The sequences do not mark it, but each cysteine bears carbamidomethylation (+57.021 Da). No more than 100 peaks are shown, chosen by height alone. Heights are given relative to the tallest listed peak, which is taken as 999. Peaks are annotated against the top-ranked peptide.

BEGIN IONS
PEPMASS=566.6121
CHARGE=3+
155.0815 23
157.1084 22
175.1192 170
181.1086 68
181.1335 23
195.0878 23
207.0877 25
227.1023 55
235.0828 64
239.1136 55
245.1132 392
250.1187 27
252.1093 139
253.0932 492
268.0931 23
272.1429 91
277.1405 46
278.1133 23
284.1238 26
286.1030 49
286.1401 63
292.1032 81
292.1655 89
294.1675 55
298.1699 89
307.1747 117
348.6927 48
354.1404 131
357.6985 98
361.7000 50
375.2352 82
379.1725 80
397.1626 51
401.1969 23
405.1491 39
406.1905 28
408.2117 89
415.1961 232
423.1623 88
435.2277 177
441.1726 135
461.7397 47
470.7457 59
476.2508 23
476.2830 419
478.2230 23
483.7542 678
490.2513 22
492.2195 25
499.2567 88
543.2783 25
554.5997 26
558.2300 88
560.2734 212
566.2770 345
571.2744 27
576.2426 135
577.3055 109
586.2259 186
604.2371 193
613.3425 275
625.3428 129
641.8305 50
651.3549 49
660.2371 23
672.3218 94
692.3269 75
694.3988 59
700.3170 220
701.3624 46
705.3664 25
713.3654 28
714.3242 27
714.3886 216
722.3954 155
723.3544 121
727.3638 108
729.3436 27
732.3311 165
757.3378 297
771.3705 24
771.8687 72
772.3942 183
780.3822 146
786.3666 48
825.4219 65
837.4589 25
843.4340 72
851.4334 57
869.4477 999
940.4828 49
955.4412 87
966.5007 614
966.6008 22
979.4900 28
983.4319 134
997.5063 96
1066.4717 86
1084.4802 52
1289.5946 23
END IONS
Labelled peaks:
227.1023	y2-H2O+
235.0828	b2-H2O+
245.1132	y2+
253.0932	b2+
292.1655	internal-YK
354.1404	b3+
406.1905	b7-H2O++
415.1961	b7++
423.1623	b4-H2O+
435.2277	y9++
441.1726	b4+
476.2508	internal-SYKP
483.7542	y10++
576.2426	a5+
586.2259	b5-H2O+
604.2371	b5+
701.3624	y7+
714.3242	b6-H2O+
727.3638	b14++
732.3311	b6+
772.3942	y8+
851.4334	y9-H2O+
869.4477	y9+
966.5007	y10+
Shortlist:
* HDTSYKPPAGRTAAPE (prob. 0.99)
Modified residues: none
Calculated monoisotopic mass: 1696.8169 Da
Explained intensity: 46%
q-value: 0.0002
Protein: Myogenesis-regulating glycosidase (Myorg, Q69ZQ1)
Position in protein: 262-277
Taxon: Mus musculus

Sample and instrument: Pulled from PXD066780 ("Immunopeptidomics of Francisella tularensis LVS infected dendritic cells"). No digest: the peptides were measured without adding a protease. Measurements were performed with Q Exactive as the instrument.